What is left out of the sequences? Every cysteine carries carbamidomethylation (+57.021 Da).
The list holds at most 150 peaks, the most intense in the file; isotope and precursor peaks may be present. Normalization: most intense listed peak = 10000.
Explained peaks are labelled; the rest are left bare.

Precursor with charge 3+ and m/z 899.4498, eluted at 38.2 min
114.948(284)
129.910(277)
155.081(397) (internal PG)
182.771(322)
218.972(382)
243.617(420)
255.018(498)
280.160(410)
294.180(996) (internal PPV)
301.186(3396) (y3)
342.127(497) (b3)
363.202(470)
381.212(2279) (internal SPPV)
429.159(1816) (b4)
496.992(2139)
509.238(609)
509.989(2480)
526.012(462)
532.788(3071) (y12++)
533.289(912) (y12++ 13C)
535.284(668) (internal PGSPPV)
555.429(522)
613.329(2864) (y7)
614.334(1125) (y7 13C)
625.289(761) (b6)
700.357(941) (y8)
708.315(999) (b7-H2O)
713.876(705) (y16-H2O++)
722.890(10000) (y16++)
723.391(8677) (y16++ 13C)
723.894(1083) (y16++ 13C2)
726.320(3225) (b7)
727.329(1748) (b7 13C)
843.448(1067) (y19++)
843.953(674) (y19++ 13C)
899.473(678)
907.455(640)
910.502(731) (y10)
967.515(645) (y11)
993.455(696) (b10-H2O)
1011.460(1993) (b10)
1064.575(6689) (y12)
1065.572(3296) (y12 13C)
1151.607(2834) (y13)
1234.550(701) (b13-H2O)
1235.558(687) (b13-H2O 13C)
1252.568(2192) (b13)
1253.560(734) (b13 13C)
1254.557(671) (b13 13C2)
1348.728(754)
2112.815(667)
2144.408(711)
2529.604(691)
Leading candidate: DPESPVTPSTPGSPPVSPGPLSPGGTPGK
Conf.: 90%
Elemental formula: C118H186N30O42; Precursor error: -2.4 ppm; Bonds covered: 13 of 28; Precursor neutral mass: 2695.328 Da; Residues the ladder does not order: D1-E3, P5-V6, P8-T10, P11-S13, P14-V16, P20-L21, P23-T26, P27-K29

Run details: Sample species: Homo sapiens. The method of fragmentation was HCD.